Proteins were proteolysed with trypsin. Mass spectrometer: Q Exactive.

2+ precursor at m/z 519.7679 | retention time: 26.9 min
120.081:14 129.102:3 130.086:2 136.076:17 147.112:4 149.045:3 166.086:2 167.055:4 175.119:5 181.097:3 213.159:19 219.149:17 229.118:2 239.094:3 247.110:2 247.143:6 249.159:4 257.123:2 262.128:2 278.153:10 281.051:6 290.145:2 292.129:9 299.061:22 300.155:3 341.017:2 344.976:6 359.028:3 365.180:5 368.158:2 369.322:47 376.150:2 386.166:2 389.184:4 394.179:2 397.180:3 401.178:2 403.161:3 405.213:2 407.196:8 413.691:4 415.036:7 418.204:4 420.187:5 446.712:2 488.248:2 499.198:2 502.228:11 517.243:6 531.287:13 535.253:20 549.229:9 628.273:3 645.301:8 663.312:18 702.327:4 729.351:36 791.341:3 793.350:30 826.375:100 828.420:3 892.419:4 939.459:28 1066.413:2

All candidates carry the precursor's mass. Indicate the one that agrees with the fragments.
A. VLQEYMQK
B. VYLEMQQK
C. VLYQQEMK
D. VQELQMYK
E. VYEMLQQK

Selected: C, VLYQQEMK. The counts of b and y ions that match are 6 for A, 4 for B, 10 for C, 4 for D and 3 for E.

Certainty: 99%
Peak identities: 147.112: y(1), 278.153: y(2), 407.196: y(3), 535.253: y(4), 663.312: y(5), 826.375: y(6), 413.691: y(6)++, 939.459: y(7), 213.159: b(2), 892.419: b(7), 129.102: y(1)-H2O, 130.086: y(1)-NH3, 389.184: y(3)-H2O, 517.243: y(4)-H2O, 645.301: y(5)-H2O, 257.123: QQ internal, 292.129: YQ internal, 368.158: QQE-H2O internal, 386.166: QQE internal, 405.213: LYQ internal, 420.187: YQQ internal, 549.229: YQQE internal, 136.076: imm Y